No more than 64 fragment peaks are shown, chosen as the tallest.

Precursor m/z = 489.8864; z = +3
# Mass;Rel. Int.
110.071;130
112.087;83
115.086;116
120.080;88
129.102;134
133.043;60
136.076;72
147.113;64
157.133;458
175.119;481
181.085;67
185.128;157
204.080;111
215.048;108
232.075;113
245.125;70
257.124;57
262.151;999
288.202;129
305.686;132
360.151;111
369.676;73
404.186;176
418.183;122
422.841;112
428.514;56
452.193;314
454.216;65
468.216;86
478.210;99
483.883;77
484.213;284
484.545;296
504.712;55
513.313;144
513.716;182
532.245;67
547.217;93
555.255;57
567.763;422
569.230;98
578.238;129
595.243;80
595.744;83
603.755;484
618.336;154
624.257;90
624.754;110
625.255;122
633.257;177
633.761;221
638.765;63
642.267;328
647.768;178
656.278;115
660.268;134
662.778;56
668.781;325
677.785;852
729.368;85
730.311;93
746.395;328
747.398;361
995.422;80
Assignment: LAQELQNQQDSR, carrying a calcium ion in place of two protons (+37.947 Da) at an undetermined site
ID confidence: low
Precursor neutral mass: 1466.637 Da
Assignments:
ion	m/z
Imm-R-NH3	112.087
a2	157.133
y1	175.119
b2	185.128
y2-NH3	245.125
QQ internal	257.124
y2	262.151
y3-NH3	360.151
y10³⁺	428.514
y11³⁺	452.193
parent-H2O³⁺	483.883
parent-NH3³⁺	484.213
parent-NH3³⁺ 13C	484.545
y9-H2O²⁺	569.230
y9²⁺	578.238
y10-H2O²⁺	633.257
y10-H2O²⁺ 13C	633.761
y10²⁺	642.267
y11-H2O²⁺	668.781
y11²⁺	677.785
y6-NH3	730.311

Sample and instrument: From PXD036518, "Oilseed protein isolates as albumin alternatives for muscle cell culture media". Sample conditions: organism: Brassica napus; material: rapeseed protein isolate; extract: alkaline extraction, acid precipitation, soluble at pH 7.2, ultrafiltration 3 kDa. enzyme=trypsin. The peptide ions were fragmented by HCD; the mass spectrometer was Orbitrap Exploris 480.